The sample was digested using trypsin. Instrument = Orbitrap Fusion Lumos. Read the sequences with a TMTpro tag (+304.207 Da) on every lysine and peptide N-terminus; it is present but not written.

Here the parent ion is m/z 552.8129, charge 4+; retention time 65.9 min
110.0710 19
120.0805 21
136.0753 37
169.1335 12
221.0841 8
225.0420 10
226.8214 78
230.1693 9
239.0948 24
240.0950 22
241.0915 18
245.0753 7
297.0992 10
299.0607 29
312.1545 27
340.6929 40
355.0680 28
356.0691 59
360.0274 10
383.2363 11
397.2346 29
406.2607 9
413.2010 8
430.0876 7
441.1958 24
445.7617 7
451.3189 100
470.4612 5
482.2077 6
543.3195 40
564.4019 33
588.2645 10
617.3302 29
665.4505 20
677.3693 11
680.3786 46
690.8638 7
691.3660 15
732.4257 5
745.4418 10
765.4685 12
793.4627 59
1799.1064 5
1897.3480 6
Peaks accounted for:
* 451.3189 = y1
* 793.4627 = b4
* 680.3786 = b3
* 340.6929 = b3(2+)
* 543.3195 = b2
* 136.0753 = immonium Y
* 564.4019 = y2
* 617.3302 = b8(2+)
* 397.2346 = b4(2+)
* 312.1545 = internal-PVD
* 441.1958 = internal-PVDE
* 120.0805 = immonium F
* 665.4505 = y3
* 110.0710 = immonium H
* 765.4685 = a4
* 588.2645 = internal-PVDEF
* 406.2607 = b1
* 445.7617 = b5(2+)
* 690.8638 = b9(2+)
* 245.0753 = internal-DE
Best candidate: THHIPVDEFYTLK [confident]
Modifications: only the fixed ones | Chemical formula: C91[13C]14H160N20[15N]4O27 | Mass error: -0.5 ppm | Matched intensity: 59% | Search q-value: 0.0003 | Neutral mass: 2207.222 Da